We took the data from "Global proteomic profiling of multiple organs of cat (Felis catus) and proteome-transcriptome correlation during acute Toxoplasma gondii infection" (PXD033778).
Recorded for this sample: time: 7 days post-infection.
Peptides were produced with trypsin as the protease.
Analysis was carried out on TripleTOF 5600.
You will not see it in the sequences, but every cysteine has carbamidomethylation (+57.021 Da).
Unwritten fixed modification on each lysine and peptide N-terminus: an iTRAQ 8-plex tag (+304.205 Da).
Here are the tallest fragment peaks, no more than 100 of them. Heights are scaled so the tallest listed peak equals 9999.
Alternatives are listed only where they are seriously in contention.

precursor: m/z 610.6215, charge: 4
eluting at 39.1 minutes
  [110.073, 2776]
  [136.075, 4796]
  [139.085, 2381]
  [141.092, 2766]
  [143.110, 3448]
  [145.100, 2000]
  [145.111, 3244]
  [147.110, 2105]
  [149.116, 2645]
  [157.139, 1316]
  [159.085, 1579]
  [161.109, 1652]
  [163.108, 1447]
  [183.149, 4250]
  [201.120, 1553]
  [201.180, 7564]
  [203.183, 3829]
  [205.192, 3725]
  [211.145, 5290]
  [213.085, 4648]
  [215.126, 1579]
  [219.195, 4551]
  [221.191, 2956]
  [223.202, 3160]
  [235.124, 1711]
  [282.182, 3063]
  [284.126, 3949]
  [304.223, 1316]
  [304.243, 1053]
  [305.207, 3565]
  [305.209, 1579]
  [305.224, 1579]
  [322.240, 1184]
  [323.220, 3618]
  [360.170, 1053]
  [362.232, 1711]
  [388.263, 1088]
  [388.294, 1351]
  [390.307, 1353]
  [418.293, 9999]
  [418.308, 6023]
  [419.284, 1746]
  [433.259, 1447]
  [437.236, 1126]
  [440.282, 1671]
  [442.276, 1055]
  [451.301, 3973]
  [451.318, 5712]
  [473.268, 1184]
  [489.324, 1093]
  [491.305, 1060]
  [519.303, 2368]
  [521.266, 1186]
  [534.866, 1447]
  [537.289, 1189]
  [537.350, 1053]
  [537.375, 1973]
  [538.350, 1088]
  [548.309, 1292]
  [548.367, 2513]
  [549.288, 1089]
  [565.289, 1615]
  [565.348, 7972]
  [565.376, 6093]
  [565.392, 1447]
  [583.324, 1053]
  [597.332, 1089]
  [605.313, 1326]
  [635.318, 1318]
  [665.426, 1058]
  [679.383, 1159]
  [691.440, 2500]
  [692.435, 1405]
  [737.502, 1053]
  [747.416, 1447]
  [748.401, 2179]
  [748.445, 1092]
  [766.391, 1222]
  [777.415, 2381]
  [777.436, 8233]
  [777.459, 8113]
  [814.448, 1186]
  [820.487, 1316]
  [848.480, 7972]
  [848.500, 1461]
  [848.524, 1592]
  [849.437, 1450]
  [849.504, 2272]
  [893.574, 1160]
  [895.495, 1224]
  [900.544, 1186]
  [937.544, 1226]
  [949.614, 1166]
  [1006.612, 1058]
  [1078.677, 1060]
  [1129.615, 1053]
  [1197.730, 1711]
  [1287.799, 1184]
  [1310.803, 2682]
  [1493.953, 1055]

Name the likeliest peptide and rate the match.
LFPDAPLALEANKK - near certain

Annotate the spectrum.
305.209 whole tag
390.307 a1
418.293 b1
451.318 y1
537.375 a2
565.376 b2
691.440 y7++
777.436 b4
820.487 a5
848.480 b5
1197.730 y5
1310.803 y6

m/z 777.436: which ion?
The ion at m/z 777.436 is b4, corresponding to the first 4 residues (LFPD), charge 1+.

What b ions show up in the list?
b1, b2, b4 and b5.

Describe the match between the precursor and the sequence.
m/z (calc) = 610.6239; error = -3.9 ppm.